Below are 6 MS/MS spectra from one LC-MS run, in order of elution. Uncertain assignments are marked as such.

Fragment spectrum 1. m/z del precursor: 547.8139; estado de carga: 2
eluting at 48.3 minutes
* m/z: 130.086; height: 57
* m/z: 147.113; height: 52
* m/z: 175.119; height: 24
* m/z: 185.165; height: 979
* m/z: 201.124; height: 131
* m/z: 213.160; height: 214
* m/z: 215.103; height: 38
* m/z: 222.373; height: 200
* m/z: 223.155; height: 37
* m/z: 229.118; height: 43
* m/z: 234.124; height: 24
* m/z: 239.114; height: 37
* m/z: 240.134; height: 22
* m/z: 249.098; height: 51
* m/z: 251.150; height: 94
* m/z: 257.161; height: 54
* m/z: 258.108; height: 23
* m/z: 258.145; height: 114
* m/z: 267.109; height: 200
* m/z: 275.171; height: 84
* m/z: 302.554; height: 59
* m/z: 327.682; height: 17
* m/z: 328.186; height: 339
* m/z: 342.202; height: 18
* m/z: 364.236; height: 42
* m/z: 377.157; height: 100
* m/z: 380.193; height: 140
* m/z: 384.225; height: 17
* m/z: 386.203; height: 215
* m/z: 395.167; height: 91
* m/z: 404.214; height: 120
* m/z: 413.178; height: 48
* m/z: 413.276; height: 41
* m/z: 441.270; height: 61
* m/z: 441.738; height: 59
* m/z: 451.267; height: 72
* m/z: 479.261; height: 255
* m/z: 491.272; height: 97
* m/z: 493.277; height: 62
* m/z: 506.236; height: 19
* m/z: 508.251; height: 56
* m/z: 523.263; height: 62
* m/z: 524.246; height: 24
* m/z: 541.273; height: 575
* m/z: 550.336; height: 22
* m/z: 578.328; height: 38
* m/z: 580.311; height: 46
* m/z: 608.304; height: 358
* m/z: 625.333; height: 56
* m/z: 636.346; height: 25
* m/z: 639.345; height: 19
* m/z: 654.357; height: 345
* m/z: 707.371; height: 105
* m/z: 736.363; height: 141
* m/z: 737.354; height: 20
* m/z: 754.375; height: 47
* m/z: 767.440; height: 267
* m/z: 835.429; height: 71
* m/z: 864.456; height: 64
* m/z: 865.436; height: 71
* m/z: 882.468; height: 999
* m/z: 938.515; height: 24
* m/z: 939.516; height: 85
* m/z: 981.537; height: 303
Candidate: unassigned

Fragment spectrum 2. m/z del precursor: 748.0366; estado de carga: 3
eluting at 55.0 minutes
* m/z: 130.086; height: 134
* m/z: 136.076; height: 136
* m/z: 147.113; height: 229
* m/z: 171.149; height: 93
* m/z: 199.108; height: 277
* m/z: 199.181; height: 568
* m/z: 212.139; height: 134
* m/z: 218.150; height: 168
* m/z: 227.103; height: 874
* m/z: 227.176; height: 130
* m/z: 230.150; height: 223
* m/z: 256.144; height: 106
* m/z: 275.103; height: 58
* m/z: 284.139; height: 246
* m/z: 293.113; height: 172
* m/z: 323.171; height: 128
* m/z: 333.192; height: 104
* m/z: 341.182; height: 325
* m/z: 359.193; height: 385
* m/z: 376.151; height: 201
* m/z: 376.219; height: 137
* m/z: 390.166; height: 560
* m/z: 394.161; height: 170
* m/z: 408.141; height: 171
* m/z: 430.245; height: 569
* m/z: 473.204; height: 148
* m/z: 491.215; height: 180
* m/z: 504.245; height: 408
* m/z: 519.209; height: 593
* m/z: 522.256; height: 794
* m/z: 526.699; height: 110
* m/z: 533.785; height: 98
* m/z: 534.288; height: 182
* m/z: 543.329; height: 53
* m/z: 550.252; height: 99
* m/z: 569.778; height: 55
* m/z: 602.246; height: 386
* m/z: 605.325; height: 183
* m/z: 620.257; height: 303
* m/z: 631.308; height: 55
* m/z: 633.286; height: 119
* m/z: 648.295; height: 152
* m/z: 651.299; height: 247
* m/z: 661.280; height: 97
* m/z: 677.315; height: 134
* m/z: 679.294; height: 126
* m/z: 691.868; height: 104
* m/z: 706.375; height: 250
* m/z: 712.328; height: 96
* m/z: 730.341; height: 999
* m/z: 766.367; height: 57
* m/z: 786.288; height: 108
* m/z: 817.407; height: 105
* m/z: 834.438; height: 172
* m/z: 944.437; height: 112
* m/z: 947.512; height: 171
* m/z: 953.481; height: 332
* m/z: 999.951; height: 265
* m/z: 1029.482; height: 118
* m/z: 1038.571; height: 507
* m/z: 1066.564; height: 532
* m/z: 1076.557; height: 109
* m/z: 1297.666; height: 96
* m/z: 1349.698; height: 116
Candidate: unidentified

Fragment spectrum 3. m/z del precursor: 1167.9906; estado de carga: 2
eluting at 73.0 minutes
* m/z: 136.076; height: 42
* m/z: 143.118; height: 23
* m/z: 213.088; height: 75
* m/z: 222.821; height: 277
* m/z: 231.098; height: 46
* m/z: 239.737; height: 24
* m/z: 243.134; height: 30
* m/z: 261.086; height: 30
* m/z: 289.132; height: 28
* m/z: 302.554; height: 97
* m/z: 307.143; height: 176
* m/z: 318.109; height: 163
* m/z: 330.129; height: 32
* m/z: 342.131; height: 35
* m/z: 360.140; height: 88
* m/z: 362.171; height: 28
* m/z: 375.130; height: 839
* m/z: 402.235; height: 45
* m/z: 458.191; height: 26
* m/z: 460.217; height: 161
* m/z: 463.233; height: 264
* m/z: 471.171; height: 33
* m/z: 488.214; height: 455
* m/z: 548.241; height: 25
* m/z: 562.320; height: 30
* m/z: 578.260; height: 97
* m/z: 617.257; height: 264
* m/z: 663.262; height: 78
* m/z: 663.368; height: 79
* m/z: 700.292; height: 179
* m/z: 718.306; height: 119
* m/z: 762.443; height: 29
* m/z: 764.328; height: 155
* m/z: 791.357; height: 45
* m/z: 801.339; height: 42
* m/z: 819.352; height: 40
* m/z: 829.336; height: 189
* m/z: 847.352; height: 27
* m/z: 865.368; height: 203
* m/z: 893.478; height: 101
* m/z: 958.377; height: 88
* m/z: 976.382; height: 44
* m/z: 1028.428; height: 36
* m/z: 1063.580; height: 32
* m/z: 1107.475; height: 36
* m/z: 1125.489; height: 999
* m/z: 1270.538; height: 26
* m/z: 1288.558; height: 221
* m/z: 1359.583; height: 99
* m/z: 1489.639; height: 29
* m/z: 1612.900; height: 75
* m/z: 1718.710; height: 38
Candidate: YN(-nh3)GGLETEEAYPYTGEDGVC(cam)K
P(correct): 70%
Ions assigned:
| m/z | ion |
|---|---|
| 136.076 | imm. Y |
| 213.088 | internal ET-H2O |
| 231.098 | internal ET |
| 243.134 | internal LE |
| 261.086 | b2+ |
| 289.132 | y2-H2O+ |
| 307.143 | y2+ |
| 318.109 | b3+ |
| 330.129 | internal EEA |
| 342.131 | internal ETE-H2O |
| 360.140 | internal ETE |
| 362.171 | internal PYT |
| 375.130 | b4+ |
| 460.217 | a5+ |
| 463.233 | y4+ |
| 488.214 | b5+ |
| 578.260 | y5+ |
| 617.257 | b6+ |
| 663.262 | internal PYTGED |
| 700.292 | b7-H2O+ |
| 718.306 | b7+ |
| 764.328 | y7+ |
| 819.352 | a8+ |
| 829.336 | b8-H2O+ |
| 847.352 | b8+ |
| 865.368 | y8+ |
| 958.377 | b9-H2O+ |
| 976.382 | b9+ |
| 1028.428 | y9+ |
| 1107.475 | y10-H2O+ |
| 1125.489 | y10+ |
| 1270.538 | y11-H2O+ |
| 1288.558 | y11+ |
| 1359.583 | y12+ |
| 1718.710 | y15+ |

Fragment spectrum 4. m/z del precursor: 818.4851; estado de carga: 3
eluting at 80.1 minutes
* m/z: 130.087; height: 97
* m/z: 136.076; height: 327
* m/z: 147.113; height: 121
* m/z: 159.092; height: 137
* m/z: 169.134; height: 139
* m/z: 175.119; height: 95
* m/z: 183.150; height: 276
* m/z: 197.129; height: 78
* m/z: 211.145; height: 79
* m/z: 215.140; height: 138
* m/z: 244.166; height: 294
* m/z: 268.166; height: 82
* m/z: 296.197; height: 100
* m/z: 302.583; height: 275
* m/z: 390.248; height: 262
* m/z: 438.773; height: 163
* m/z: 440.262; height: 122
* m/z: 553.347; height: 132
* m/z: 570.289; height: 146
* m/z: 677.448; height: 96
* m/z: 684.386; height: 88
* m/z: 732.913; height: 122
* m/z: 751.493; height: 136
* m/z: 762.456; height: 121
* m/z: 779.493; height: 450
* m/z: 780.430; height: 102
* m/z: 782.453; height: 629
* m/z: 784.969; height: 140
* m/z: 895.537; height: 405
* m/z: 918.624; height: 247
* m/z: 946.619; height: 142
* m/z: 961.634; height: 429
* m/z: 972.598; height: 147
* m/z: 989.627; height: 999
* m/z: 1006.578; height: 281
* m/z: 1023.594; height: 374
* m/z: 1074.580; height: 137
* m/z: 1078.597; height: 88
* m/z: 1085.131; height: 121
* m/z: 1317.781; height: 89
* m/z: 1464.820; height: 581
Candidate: (carb)-LKAGRPIPIPSSGLQITQLGHVK
P(correct): 55%
Close rivals: LK(carb)AGRPIPIPSSGLQITQLGHVK (confidence 35%)
These differ only in where the modification sits.
Ions assigned for the first candidate:
| m/z | ion |
|---|---|
| 130.087 | y1-NH3+ |
| 147.113 | y1+ |
| 183.150 | internal PI-CO |
| 197.129 | internal IT-H2O |
| 211.145 | internal PI |
| 215.140 | internal IT |
| 268.166 | b2-NH3+ |
| 390.248 | b7++ |
| 438.773 | b8++ |
| 440.262 | y4+ |
| 553.347 | y5+ |
| 570.289 | internal PSSGLQ |
| 684.386 | y13++ |
| 732.913 | y14++ |
| 751.493 | a7+ |
| 762.456 | b7-NH3+ |
| 779.493 | b7+ |
| 782.453 | y7+ |
| 895.537 | y8+ |
| 961.634 | a9+ |
| 972.598 | b9-NH3+ |
| 989.627 | b9+ |
| 1006.578 | y9-NH3+ |
| 1023.594 | y9+ |
| 1085.131 | y21++ |
| 1464.820 | y14+ |

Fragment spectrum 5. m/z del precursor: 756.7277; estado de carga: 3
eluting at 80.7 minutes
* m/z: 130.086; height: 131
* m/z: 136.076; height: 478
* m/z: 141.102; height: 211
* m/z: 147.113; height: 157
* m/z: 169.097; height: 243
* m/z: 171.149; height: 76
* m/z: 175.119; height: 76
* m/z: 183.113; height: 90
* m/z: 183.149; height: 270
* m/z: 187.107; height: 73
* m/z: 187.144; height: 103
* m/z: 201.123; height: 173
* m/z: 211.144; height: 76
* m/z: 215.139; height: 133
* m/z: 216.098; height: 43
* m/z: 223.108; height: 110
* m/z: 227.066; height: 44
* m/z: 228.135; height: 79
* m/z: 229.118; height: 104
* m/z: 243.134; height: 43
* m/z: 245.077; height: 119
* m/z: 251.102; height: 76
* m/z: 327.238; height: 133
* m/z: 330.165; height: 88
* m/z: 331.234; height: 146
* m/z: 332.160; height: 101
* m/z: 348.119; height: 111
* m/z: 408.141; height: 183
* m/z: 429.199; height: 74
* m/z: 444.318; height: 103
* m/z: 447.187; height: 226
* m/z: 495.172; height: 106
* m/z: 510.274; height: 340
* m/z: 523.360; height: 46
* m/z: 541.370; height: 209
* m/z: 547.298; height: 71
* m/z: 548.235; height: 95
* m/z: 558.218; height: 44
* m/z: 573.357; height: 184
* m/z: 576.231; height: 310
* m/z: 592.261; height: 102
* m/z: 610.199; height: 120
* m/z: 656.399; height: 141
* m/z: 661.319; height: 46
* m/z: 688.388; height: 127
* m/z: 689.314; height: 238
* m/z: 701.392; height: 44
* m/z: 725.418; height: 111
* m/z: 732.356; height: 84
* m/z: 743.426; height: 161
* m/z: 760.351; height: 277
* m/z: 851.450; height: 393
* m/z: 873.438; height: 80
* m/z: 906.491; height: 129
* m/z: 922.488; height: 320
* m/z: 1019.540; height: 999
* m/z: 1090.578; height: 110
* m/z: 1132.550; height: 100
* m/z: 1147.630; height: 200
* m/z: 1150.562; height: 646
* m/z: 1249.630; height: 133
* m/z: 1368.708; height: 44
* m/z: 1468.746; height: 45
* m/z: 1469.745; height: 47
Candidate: KVVTIDSYEDVPAYDEIALK
P(correct): 99%
Ions assigned:
| m/z | ion |
|---|---|
| 130.086 | y1-NH3+ |
| 136.076 | imm. Y |
| 141.102 | internal PA-CO |
| 147.113 | y1+ |
| 169.097 | internal PA |
| 183.113 | internal VT-H2O |
| 187.144 | internal TI-CO |
| 201.123 | internal VT |
| 211.144 | b2-NH3+ |
| 215.139 | internal TI |
| 223.108 | internal SY-CO |
| 227.066 | internal ED-H2O |
| 229.118 | internal ID |
| 243.134 | internal EI |
| 245.077 | internal ED |
| 251.102 | internal SY |
| 327.238 | b3+ |
| 330.165 | internal TID |
| 331.234 | y3+ |
| 332.160 | internal PAY |
| 408.141 | internal YED |
| 429.199 | internal DEIA |
| 444.318 | y4+ |
| 447.187 | internal PAYD |
| 495.172 | internal DSYE |
| 510.274 | y9++ |
| 523.360 | b5-H2O+ |
| 541.370 | b5+ |
| 573.357 | y5+ |
| 576.231 | internal PAYDE |
| 656.399 | b6+ |
| 688.388 | y6+ |
| 689.314 | internal PAYDEI |
| 725.418 | b7-H2O+ |
| 743.426 | b7+ |
| 851.450 | y7+ |
| 906.491 | b8+ |
| 922.488 | y8+ |
| 1019.540 | y9+ |
| 1132.550 | b10-H2O+ |
| 1150.562 | b10+ |
| 1249.630 | b11+ |

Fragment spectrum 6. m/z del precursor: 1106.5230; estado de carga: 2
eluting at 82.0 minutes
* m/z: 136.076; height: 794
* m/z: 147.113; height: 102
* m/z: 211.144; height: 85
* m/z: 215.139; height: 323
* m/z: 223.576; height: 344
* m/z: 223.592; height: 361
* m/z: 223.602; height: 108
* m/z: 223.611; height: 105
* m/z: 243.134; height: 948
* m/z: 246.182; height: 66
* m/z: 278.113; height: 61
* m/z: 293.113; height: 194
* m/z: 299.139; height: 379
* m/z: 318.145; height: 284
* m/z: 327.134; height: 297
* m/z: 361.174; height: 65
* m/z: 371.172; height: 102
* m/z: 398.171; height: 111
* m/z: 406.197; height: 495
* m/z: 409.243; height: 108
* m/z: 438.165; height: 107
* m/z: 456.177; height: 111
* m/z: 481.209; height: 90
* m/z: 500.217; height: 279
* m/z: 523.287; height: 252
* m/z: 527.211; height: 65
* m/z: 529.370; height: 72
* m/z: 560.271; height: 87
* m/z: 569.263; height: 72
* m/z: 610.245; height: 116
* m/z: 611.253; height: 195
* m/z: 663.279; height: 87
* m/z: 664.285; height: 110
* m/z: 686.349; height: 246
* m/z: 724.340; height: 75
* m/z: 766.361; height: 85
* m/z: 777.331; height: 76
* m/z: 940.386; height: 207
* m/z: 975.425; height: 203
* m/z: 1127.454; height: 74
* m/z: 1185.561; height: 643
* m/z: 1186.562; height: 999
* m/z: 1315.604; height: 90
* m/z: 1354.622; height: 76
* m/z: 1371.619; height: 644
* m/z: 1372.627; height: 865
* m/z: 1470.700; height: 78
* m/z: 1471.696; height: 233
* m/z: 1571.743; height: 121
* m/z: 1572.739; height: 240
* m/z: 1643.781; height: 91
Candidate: IEYYATVGEPLC(cam)EYNYVK at M+1
P(correct): 99%
Ions assigned:
| m/z | ion |
|---|---|
| 136.076 | imm. Y |
| 147.113 | y1+ |
| 211.144 | internal PL |
| 215.139 | a2+ |
| 243.134 | b2+ |
| 246.182 | y2+ |
| 278.113 | internal YN |
| 293.113 | internal EY |
| 299.139 | internal YY-CO |
| 327.134 | internal YY |
| 371.172 | internal PLC(cam) |
| 398.171 | internal YYA |
| 406.197 | b3+ |
| 409.243 | y3+ |
| 438.165 | internal EYY-H2O |
| 456.177 | internal EYY |
| 500.217 | internal EPLC(cam) |
| 523.287 | y4+ |
| 527.211 | internal EYYA |
| 569.263 | b4+ |
| 663.279 | internal PLC(cam)EY |
| 664.285 | internal PLC(cam)EY 13C |
| 686.349 | y5+ |
| 975.425 | y7+ |
| 1185.561 | y9+ |
| 1186.562 | y9+ 13C |
| 1371.619 | y11+ |
| 1372.627 | y11+ 13C |
| 1470.700 | y12+ |
| 1471.696 | y12+ 13C |
| 1571.743 | y13+ |
| 1572.739 | y13+ 13C |

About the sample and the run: The biological source of the sample is Cajanus cajan. Experimental condition: material: leaf. The protease here was trypsin. Analysis was carried out on Q Exactive HF.